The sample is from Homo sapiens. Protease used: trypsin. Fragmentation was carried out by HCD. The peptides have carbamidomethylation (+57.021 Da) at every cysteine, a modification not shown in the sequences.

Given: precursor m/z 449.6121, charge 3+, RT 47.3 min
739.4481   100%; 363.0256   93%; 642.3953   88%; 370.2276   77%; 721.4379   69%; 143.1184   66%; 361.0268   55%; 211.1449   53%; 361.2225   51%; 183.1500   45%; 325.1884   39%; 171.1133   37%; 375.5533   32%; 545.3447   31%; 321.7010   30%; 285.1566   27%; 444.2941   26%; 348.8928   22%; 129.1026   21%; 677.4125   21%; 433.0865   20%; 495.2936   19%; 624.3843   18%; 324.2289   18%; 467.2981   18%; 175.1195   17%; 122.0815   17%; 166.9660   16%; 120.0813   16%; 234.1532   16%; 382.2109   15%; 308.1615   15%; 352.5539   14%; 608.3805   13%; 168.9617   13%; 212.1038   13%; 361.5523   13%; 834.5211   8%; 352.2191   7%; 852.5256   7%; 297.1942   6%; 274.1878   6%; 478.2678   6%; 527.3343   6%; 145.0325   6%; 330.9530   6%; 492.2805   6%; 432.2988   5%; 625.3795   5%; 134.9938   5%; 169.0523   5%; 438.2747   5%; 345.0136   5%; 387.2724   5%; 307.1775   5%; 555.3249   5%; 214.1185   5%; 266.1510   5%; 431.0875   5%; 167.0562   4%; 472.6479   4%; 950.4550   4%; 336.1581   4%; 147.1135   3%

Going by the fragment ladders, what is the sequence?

Neutral precursor mass: 1345.814 Da, from m/z 449.6121 at charge 3+.

Reading from the C-terminal end, the y series starts at water plus a proton (19.018):
y1 175.1195: +156.1017 = R
y2 274.1878: +99.0683 = V
y3 387.2724: +113.0846 = L/I
y4 444.2941: +57.0217 = G
y5 545.3447: +101.0506 = T
y6 642.3953: +97.0506 = P
y7 739.4481: +97.0528 = P
y8 852.5256: +113.0775 = L/I
The whole peptide (MH+) lies 494.30 above the last y ion, matching an unassigned stretch

With a proton (1.007) as the starting point, the b ladder from the N-terminus reads:
b2 171.1133: +170.1060 = a gap that may be A + V, or G + L/I (this step gives no order)
b3 285.1566: +114.0433 = N
b4 382.2109: +97.0543 = P
b5 495.2936: +113.0827 = L/I
b6 608.3805: +113.0869 = L/I

What the steps support is <170.1060>NPLLPPTGLVR; they leave the rest open. Read L as L or I.

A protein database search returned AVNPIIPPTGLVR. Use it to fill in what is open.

170.1060 = AV (calculated 170.106)
Calculated mass 1345.808 Da; observed 1345.814 Da.

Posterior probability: 0.99
Labelled peaks: {"143.1184": "a(2)", "171.1133": "b(2)", "175.1195": "y(1)", "183.1500": "internal PI-CO", "211.1449": "internal PI", "212.1038": "internal NP", "214.1185": "internal VN", "274.1878": "y(2)", "285.1566": "b(3)", "321.7010": "y(6) 2+", "324.2289": "internal PII", "325.1884": "internal NPI", "361.2225": "y(7)-H2O 2+", "370.2276": "y(7) 2+", "382.2109": "b(4)", "387.2724": "y(3)", "438.2747": "internal NPII", "444.2941": "y(4)", "467.2981": "a(5)", "478.2678": "b(5)-NH3", "495.2936": "b(5)", "527.3343": "y(5)-H2O", "545.3447": "y(5)", "608.3805": "b(6)", "624.3843": "y(6)-H2O", "642.3953": "y(6)", "721.4379": "y(7)-H2O", "739.4481": "y(7)", "834.5211": "y(8)-H2O", "852.5256": "y(8)"}